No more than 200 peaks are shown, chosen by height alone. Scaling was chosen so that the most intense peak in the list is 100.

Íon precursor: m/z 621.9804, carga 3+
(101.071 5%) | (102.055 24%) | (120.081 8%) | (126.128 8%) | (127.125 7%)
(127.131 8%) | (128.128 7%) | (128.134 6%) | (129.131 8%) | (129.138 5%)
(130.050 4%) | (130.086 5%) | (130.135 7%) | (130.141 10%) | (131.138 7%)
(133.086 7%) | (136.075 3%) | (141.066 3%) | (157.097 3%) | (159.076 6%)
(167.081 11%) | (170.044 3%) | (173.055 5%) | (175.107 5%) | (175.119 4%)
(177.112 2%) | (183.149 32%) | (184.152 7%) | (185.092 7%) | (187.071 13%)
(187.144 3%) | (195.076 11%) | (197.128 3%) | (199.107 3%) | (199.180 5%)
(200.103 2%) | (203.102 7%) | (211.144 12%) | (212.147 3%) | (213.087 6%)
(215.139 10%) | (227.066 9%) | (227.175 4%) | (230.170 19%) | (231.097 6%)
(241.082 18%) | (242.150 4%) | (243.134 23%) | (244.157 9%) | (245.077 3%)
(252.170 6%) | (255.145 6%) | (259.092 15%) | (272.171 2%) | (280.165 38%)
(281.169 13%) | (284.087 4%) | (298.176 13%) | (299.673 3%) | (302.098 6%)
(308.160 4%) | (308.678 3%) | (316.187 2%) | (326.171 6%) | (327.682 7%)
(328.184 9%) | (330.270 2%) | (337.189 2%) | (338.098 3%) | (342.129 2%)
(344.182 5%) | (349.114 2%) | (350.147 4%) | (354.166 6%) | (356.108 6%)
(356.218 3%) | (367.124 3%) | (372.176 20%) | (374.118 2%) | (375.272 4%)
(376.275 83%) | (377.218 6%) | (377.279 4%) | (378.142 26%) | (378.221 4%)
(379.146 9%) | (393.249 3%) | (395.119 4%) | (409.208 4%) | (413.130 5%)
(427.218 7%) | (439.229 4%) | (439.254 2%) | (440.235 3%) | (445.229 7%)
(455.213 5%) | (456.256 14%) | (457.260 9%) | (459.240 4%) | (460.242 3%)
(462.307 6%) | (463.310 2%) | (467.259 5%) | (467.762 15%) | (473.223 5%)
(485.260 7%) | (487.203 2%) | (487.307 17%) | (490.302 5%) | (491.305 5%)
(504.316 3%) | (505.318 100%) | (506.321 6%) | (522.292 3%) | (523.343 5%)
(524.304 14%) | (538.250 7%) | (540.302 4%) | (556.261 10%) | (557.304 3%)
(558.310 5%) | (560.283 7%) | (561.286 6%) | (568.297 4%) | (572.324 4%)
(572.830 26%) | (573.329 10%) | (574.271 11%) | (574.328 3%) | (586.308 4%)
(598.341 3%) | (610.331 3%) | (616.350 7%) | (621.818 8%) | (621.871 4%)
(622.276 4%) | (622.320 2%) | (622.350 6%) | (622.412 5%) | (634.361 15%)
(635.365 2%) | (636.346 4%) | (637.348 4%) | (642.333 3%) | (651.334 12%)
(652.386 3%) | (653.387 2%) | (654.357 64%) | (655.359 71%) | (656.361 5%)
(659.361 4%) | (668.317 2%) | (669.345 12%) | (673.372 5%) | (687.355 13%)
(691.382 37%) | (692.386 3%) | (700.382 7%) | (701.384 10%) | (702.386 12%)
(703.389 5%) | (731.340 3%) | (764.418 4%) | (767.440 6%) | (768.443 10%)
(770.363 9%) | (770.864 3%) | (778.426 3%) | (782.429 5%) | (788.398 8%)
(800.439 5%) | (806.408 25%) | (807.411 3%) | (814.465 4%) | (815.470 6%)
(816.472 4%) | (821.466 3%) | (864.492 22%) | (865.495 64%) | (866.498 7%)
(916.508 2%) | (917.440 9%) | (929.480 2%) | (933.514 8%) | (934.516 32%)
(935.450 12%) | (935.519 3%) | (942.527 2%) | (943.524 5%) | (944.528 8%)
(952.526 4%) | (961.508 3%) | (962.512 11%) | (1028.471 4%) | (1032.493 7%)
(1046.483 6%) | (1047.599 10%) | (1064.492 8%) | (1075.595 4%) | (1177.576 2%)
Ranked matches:
- TTLEELLEEDGEEK[TMT6plex]: 0.99
PTMs: a TMT 6/10/11-plex tag on K14 | Monoisotopic mass: 1862.9200 Da | Error: -0.3 ppm | Explained intensity: 38% | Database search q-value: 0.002 | Species: Mus musculus | Neutral mass: 1862.919 Da | Residues whose order the peaks leave open: none
Peaks accounted for:
- imm. E, 102.06
- reporter, 126.13
- reporter, 127.13
- reporter, 127.13
- reporter, 128.13
- reporter, 128.13
- reporter, 129.13
- reporter, 129.14
- reporter, 130.14
- reporter, 130.14
- reporter, 131.14
- a2, 175.11
- b2-H2O, 185.09
- b2, 203.10
- cleaved tag, 230.17
- y2-H2O 2+, 244.16
- int EDG-H2O, 284.09
- b3-H2O, 298.18
- int EDG, 302.10
- y3-H2O 2+, 308.68
- b3, 316.19
- int TLE-H2O, 326.17
- y4-H2O 2+, 337.19
- int TLE, 344.18
- int LEE-H2O, 354.17
- int EED-H2O, 356.11
- int ELL, 356.22
- int LEE, 372.18
- int EED, 374.12
- y1, 376.28
- y1 isotope, 377.28
- b4-H2O, 427.22
- b4, 445.23
- int TLEE, 473.22
- int LEEL, 485.26
- int LEED, 487.20
- y2-H2O, 487.31
- y2, 505.32
- y2 isotope, 506.32
- b5-H2O, 556.26
- b5, 574.27
- y3-H2O, 616.35
- y3, 634.36
- y3 isotope, 635.37
- a6, 659.36
- b6-H2O, 669.35
- y4-H2O, 673.37
- b6, 687.36
- y4, 691.38
- y4 isotope, 692.39
- b7-H2O, 782.43
- y5-H2O, 788.40
- b7, 800.44
- y5, 806.41
- y5 isotope, 807.41
- y6-H2O, 917.44
- b8, 929.48
- y6, 935.45
- y7-H2O, 1046.48
- y7, 1064.49
- y8, 1177.58

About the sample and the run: The sample originates from Mus musculus. Proteolysis: trypsin. Instrument for these spectra: Orbitrap Fusion Lumos.